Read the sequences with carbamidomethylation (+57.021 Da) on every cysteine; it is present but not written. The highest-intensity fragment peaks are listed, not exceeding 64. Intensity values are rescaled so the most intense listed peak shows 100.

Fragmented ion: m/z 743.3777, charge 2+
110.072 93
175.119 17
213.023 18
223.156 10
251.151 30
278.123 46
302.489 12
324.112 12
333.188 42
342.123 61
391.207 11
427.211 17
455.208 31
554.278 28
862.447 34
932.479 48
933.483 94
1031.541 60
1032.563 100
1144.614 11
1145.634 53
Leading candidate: M(ox)GHLVASNIVDASR, probable
Chemical formula: C61H104N20O21S
Calculated monoisotopic mass: 1484.7406 Da
Explained intensity: 61%
Bonds covered: 5 of 13
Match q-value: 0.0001
Observed mass: 1484.741 Da
Fragment assignments: immonium H (110.072), y1 (175.119), int HL-CO (223.156), int HL (251.151), b3-CH4SO (278.123), b3-H2O (324.112), y3 (333.188), b3 (342.123), b4-CH4SO (391.207), a4 (427.211), b4 (455.208), b5 (554.278), y9 (932.479), y10 (1031.541)

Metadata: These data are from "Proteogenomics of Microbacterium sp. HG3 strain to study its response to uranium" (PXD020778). The sample comes from Microbacterium sp. Sample conditions: strain: HG3. The protease here was trypsin. Data were collected on Q Exactive HF.